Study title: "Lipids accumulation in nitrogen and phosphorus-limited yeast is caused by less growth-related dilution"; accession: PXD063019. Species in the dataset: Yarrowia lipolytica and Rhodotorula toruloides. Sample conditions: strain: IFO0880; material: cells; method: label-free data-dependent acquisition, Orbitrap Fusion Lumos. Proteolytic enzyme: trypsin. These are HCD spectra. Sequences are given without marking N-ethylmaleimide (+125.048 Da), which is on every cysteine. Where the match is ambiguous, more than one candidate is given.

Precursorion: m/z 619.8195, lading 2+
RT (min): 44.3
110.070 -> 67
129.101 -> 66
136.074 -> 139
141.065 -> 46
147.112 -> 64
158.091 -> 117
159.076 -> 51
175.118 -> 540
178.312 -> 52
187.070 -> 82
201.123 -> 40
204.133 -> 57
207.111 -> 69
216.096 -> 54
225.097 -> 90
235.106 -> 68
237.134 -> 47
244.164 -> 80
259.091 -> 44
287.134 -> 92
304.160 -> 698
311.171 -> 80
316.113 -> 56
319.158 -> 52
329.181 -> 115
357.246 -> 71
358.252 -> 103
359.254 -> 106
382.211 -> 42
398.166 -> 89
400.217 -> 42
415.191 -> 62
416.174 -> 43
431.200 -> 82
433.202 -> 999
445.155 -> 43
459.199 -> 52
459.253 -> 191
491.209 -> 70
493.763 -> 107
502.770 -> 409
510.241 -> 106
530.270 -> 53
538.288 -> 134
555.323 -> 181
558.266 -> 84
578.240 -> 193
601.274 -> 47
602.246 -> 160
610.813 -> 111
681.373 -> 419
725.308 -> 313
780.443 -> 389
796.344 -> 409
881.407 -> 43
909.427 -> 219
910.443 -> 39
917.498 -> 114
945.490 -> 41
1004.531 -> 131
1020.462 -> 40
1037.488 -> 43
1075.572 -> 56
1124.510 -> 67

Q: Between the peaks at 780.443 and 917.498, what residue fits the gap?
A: The match is histidine (H): gap 137.055, residue mass 137.059.

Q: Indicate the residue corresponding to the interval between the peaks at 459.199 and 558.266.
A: Subtraction gives 99.067, which matches the residue mass of valine (V) (99.068).

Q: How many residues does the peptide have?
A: Length: 10 residues.

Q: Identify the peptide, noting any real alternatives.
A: YASHVYMLVR
Match confidence: high
Other candidates: nothing close

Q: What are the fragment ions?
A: y1 (175.118); y5 (681.373); y8²⁺ (502.770); y6 (780.443); y7²⁺ (459.253); immonium Y (136.074); y9²⁺ (538.288); y8 (1004.531); y1-NH3 (158.091); y7 (917.498); precursor-H2O²⁺ (610.813); y8-H2O²⁺ (493.763); b5 (558.266); a4 (431.200); a2 (207.111); b2 (235.106); immonium H (110.070); y9 (1075.572); a5 (530.270); b4 (459.199); y6-NH3²⁺ (382.211)

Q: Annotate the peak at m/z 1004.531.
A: It is y8 at m/z 1004.531: the last 8 residues (SHVYMLVR), charge 1+.

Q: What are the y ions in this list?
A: y1, y5, y6, y7, y8 and y9.